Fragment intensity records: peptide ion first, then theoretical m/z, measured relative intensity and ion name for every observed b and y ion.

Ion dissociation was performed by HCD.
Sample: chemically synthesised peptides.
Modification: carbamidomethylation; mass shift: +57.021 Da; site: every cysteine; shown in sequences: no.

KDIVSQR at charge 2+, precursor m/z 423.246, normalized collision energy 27
[175.119,27][y1] [244.129,10][b2] [303.178,4][y2] [357.213,8][b3] [390.210,25][y3]
[456.282,3][b4] [489.278,40][y4] [602.362,55][y5] [717.389,100][y6]

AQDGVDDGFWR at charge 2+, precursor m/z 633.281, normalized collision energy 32
[175.119,16][y1] [200.103,64][b2] [315.130,15][b3] [361.198,11][y2] [372.151,5][b4]
[471.220,1][b5] [508.267,4][y3] [565.288,71][y4] [680.315,39][y5] [795.342,66][y6]
[894.410,11][y7] [951.432,53][y8] [1066.459,100][y9]

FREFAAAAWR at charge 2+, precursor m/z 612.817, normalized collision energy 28
[175.119,100][y1] [304.177,35][b2] [326.166,2][b5^2] [361.198,11][y2] [361.685,2][b6^2]
[397.203,6][b7^2] [432.235,13][y3] [432.722,3][b8^2] [433.219,17][b3] [503.272,19][y4]
[525.761,5][b9^2] [539.283,17][y9^2] [574.310,37][y5] [580.288,6][b4] [645.347,40][y6]
[651.325,5][b5] [722.362,14][b6] [792.415,40][y7] [793.399,35][b7] [864.436,66][b8]
[921.458,75][y8] [1050.516,39][b9]

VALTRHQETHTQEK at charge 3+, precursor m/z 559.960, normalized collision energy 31
[147.113,6][y1] [171.113,19][b2] [276.155,4][y2] [321.664,2][y5^2] [372.188,3][y6^2]
[403.735,6][b7^2] [404.214,3][y3] [468.257,6][b8^2] [500.738,3][y8^2] [505.262,8][y4]
[518.780,4][b9^2] [541.346,3][b5] [569.268,3][y9^2] [587.310,3][b10^2] [637.834,2][b11^2]
[642.321,6][y5] [647.318,4][y10^2] [678.405,6][b6] [697.842,31][y11^2] [701.863,6][b12^2]
[743.368,8][y6] [754.384,100][y12^2] [766.384,12][b13^2] [789.903,83][y13^2] [872.411,4][y7]
[935.506,2][b8]

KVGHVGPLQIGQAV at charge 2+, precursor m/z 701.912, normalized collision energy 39
[118.086,51][y1] [189.123,47][y2] [228.171,11][b2] [285.192,19][b3] [317.182,5][y3]
[338.200,19][b7^2] [374.203,3][y4] [394.742,38][b8^2] [422.251,51][b4] [458.772,100][b9^2]
[487.287,10][y5] [515.314,16][b10^2] [521.319,78][b5] [543.825,10][b11^2] [578.341,53][b6]
[607.854,5][b12^2] [643.372,5][b13^2] [675.394,6][b7] [788.478,62][b8] [916.536,87][b9]
[1029.620,11][b10] [1086.642,21][b11] [1214.700,3][b12]

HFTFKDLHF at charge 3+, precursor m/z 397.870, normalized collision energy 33
[166.086,100][y1] [285.135,45][b2] [303.145,90][y2] [386.182,91][b3] [416.229,18][y3]
[531.256,43][y4] [659.351,23][y5] [806.420,12][y6]

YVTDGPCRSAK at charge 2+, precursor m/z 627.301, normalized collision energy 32
[147.113,11][y1] [218.150,3][y2] [263.139,58][b2] [305.182,3][y3] [359.687,2][y6^2]
[364.187,7][b3] [388.198,50][y7^2] [445.711,8][y8^2] [461.283,4][y4] [479.214,12][b4]
[496.235,68][y9^2] [536.235,2][b5] [545.769,20][y10^2] [554.248,1][b10^2] [621.314,3][y5]
[718.366,18][y6] [775.388,100][y7] [890.415,29][y8] [949.420,2][b8] [991.463,95][y9]
[1036.452,3][b9] [1090.531,5][y10] [1107.489,7][b10]

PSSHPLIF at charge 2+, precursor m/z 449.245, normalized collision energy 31
[166.086,68][y1] [185.092,24][b2] [253.622,16][b5^2] [279.170,34][y2] [310.164,64][b6^2]
[409.183,100][b4] [489.307,12][y4] [506.236,36][b5] [619.320,63][b6] [732.404,12][b7]
[800.430,7][y7]

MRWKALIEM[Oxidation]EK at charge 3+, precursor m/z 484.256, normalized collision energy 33
[147.113,43][y1] [276.155,17][y2] [288.149,40][b2] [301.665,11][b4^2] [337.184,83][b5^2]
[393.726,32][b6^2] [423.191,34][y3] [450.268,8][b7^2] [474.228,13][b3] [552.233,69][y4]
[602.323,100][b4] [665.317,89][y5] [673.360,70][b5] [778.401,31][y6] [786.444,43][b6]
[849.439,12][y7] [899.528,6][b7]

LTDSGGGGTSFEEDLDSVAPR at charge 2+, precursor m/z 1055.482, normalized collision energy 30
[175.119,19][y1] [215.139,18][b2] [272.172,89][y2] [330.166,6][b3] [343.209,100][y3]
[442.277,7][y4] [529.309,93][y5] [588.262,8][b7] [644.336,50][y6] [645.284,12][b8]
[746.332,7][b9] [757.420,49][y7] [872.447,50][y8] [1001.490,63][y9] [1130.532,85][y10]
[1277.601,78][y11] [1364.633,94][y12] [1465.681,33][y13] [1522.702,29][y14] [1579.724,29][y15]
[1636.745,21][y16] [1693.766,14][y17]

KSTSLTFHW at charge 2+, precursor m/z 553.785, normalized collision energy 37
[159.095,22][W immonium] [205.097,12][y1] [216.134,6][b2] [317.182,3][b3] [342.156,100][y2]
[404.214,2][b4] [451.740,3][b8^2] [489.224,15][y3] [517.298,6][b5] [590.272,14][y4]
[618.346,6][b6] [703.356,10][y5] [765.414,13][b7] [790.388,10][y6] [891.436,10][y7]
[902.473,4][b8] [978.468,22][y8]

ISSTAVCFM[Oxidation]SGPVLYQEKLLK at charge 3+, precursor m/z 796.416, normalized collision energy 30
[147.113,38][y1] [201.123,75][b2] [260.197,29][y2] [373.281,23][y3] [460.240,12][b5]
[461.274,5][y7^2] [501.376,28][y4] [517.816,6][y8^2] [559.309,6][b6] [615.876,14][y10^2]
[630.419,18][y5] [644.387,21][y11^2] [687.903,7][y12^2] [758.477,33][y6] [761.421,32][y13^2]
[834.955,39][y14^2] [914.970,100][y15^2] [921.540,81][y7] [964.505,59][y16^2] [1000.023,34][y17^2]
[1034.625,61][y8] [1050.547,13][y18^2] [1094.063,32][y19^2] [1137.579,44][y20^2] [1230.746,49][y10]
[1287.767,40][y11] [1374.799,62][y12] [1521.834,18][y13]

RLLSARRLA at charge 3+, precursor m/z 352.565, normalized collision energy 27
[203.139,9][y2] [270.192,96][b2] [293.693,15][y5^2] [337.209,8][y6^2] [349.227,18][b6^2]
[359.240,29][y3] [383.277,86][b3] [393.751,49][y7^2] [427.278,25][b7^2] [450.293,100][y8^2]
[470.309,41][b4] [541.346,11][b5]